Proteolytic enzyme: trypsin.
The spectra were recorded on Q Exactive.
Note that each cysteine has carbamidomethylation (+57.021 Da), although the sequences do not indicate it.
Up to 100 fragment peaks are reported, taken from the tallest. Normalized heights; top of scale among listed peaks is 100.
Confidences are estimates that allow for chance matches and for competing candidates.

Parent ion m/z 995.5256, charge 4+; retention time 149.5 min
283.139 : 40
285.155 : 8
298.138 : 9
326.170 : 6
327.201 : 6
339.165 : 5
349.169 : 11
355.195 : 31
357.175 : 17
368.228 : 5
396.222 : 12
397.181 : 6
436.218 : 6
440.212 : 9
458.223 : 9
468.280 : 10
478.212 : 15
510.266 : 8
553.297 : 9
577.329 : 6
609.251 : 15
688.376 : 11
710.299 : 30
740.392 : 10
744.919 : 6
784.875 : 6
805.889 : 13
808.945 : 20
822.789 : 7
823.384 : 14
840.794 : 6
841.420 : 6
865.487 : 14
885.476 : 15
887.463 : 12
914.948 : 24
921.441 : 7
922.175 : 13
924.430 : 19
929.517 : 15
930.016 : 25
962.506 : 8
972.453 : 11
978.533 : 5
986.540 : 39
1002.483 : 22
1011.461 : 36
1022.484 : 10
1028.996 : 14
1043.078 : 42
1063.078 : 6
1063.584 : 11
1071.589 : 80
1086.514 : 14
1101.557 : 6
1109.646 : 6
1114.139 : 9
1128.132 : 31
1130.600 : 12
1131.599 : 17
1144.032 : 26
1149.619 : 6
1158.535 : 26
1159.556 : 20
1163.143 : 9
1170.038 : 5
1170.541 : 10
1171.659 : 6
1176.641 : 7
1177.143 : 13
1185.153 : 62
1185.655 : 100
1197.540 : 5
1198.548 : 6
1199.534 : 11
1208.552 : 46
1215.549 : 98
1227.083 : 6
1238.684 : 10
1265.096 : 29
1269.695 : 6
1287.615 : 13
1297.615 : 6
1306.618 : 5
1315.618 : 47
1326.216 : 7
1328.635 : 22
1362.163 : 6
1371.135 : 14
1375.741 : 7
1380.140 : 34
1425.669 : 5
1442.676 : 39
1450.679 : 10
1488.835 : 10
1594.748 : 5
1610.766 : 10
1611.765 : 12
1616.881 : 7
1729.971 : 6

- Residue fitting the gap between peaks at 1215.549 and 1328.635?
  The interval measures 113.086 and matches leucine or isoleucine (L/I), residue mass 113.084.

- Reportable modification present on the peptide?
  Yes: acetylation on the N-terminus.

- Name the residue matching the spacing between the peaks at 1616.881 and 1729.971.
  Spacing 113.090 -> leucine or isoleucine (L/I), residue mass 113.084.

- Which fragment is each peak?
  349.169 y3 +SDK; 478.212 y4 +E; 609.251 y5 +M; 710.299 y6 +T; 823.384 y7 +L; 924.430 y8 +T; 1011.461 y9 +S; 1158.535 y10 +F; 1215.549 y11 +G; 1328.635 y12 +I; 1442.676 y13 +N; 1610.766 y15 +PA; 805.889 y15²⁺; 355.195 b3 +[Acetyl]-AQI; 468.280 b4 +L; 1109.646 b9; 1238.684 b10 +E; 1375.741 b11 +H; 688.376 b11²⁺; 1488.835 b12 +L; 744.919 b12²⁺; 1616.881 b13 +Q; 808.945 b13²⁺; 1729.971 b14 +L; 865.487 b14²⁺; 577.329 b14³⁺; 929.517 b15²⁺ +Q; 986.540 b16²⁺ +N; 1043.078 b17²⁺ +L; 1071.589 b18²⁺ +G; 1128.132 b19²⁺ +I; 1185.153 b20²⁺ +N; 822.789 b21³⁺ +P; 1326.216 b23²⁺ +AN; 922.175 b24³⁺ +I; 1197.540 y11-H2O; 1063.078 b18-NH3²⁺; 1176.641 b20-NH3²⁺; 327.201 a3; 283.139 int NPA; 285.155 int NLG; 396.222 int INPA; 397.181 int NPAN; 930.016 b15²⁺ iso1; 1063.584 b18-NH3²⁺ iso1; 1177.143 b20-NH3²⁺ iso1; 1185.655 b20²⁺ iso1; 1198.548 y11-H2O iso1; 1611.765 y15 iso1

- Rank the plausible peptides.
  * [Acetyl]-AQILPIRFQEHLQLQNLGINPANIGFSTLTMESDK 0.99
Likely co-fragmented peptide: NLETLEDDLDFLRDQFTTTEVNMAR/3 at m/z 996.14, with 357.175 b3; 458.223 b4; 921.441 y8; 1022.484 y9; 1297.615 y11